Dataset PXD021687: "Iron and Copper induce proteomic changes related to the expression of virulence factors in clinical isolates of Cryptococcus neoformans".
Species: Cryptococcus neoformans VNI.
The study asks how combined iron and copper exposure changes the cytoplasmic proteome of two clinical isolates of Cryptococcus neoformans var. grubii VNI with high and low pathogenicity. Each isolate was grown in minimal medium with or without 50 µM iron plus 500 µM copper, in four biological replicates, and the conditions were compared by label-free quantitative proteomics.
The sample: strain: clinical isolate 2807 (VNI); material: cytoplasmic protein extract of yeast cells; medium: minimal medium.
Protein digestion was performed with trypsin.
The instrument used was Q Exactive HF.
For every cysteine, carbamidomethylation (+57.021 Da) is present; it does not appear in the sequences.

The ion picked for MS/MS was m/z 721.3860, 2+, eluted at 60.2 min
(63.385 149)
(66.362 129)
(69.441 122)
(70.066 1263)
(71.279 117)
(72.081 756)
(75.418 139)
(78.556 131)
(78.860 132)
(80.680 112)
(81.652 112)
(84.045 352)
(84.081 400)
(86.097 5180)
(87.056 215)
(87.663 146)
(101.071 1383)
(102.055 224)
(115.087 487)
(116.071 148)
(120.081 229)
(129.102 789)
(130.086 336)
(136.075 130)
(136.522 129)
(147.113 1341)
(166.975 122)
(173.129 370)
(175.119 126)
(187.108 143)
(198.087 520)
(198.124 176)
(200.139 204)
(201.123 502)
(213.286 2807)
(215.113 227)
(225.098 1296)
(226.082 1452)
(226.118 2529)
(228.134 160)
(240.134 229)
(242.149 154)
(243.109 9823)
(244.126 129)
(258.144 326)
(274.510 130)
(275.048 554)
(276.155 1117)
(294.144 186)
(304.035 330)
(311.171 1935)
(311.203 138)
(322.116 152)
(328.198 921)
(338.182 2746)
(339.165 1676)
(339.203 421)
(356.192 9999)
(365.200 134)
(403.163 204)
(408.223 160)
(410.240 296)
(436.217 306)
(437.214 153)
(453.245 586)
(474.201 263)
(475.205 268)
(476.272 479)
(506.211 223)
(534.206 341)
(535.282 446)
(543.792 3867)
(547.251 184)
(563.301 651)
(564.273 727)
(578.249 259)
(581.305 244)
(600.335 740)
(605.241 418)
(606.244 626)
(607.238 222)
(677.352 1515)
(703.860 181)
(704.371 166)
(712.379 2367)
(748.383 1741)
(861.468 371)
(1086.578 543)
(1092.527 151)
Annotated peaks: 147.113 is y1, 276.155 is y2, 476.272 is y4, 563.301 is y5, 677.352 is y6, 748.383 is y7, 861.468 is y8, 1086.578 is y10, 543.792 is y10++, 600.335 is y11++, 243.109 is b2, 356.192 is b3, 453.245 is b4, 581.305 is b5, 129.102 is y1-H2O, 130.086 is y1-NH3, 258.144 is y2-H2O, 535.282 is y10-NH3++, 225.098 is b2-H2O, 226.082 is b2-NH3, 338.182 is b3-H2O, 339.165 is b3-NH3, 436.217 is b4-NH3, 564.273 is b5-NH3, 101.071 is a1, 215.113 is a2, 328.198 is a3, 712.379 is precursor-H2O++, 173.129 is internal SI-CO, 198.124 is internal PQ-CO, 200.139 is internal NL-CO, 201.123 is internal SI, 226.118 is internal PQ, 228.134 is internal NL, 242.149 is internal QL, 339.203 is internal LPQ, 410.240 is internal PQLA, 70.066 is imm P, 84.045 is imm E-H2O, 84.081 is imm K-NH3, 86.097 is imm L/I, 87.056 is imm N, 102.055 is imm E
Candidates, best first: {"QNLPQLANSSIEK": "near certain, 99%"}
Modified residues: none
Formula: C61H104N18O22
Theoretical neutral mass: 1440.7573 Da
Precursor error: +0.1 ppm
Bonds covered: 10 of 12
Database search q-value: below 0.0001
Source protein: Transketolase (CNAG_07445, J9VL23)
Species: Cryptococcus neoformans
Precursor neutral mass: 1440.757 Da
Order not shown by the fragments: Q1-N2, S10-I11